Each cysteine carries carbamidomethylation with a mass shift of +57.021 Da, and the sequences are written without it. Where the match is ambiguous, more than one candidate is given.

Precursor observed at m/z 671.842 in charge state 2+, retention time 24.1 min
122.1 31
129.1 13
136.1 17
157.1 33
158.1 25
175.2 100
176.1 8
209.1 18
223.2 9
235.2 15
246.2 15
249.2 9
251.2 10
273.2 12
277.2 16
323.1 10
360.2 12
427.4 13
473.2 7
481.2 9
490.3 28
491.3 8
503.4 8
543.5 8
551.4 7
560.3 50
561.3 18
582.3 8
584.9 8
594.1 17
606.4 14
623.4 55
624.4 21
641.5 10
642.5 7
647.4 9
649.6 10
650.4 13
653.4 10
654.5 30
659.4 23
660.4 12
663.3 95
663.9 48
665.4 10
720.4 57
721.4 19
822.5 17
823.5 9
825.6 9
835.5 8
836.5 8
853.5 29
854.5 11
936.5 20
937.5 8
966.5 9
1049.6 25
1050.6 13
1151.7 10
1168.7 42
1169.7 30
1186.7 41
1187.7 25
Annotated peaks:
mz,ion
129.1,a1
157.1,y1-H2O
175.2,y1
273.2,y2-NH3
277.2,b2-NH3
427.4,b7^2
473.2,y4-NH3
490.3,y4
584.9,b10^2 or y10-H2O^2
594.1,y10^2
606.4,b5-NH3
623.4,b5
624.4,b5 iso1
663.3,p-H2O^2
720.4,y6
721.4,y6 iso1
836.5,b7-NH3
853.5,b7
854.5,b7 iso1
936.5,y8
937.5,y8 iso1
966.5,b8
1049.6,y9
1050.6,y9 iso1
1151.7,b10-NH3
1168.7,b10
1186.7,y10
1187.7,y10 iso1
Candidates, best first:
1. RHLTDTELSDR, probability 99%
Matched intensity: 58%
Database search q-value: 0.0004
Taxon: Trypanosoma brucei
Residues the ladder does not order: T4-D5, T6-E7, S9-D10

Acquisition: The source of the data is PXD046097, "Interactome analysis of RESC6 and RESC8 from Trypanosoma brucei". The sample under study is from Trypanosoma brucei. Recorded for this sample: strain: procyclic form 29-13; material: mitochondrial extract; extract: streptavidin pulldown of biotinylated proteins; genotype: RESC8-TurboID, RESC14 RNAi. Proteolytic enzyme: trypsin. The instrument in this experiment was Orbitrap Fusion Lumos; ions were fragmented by HCD. MS2 resolution: low (0.5 m/z tolerance).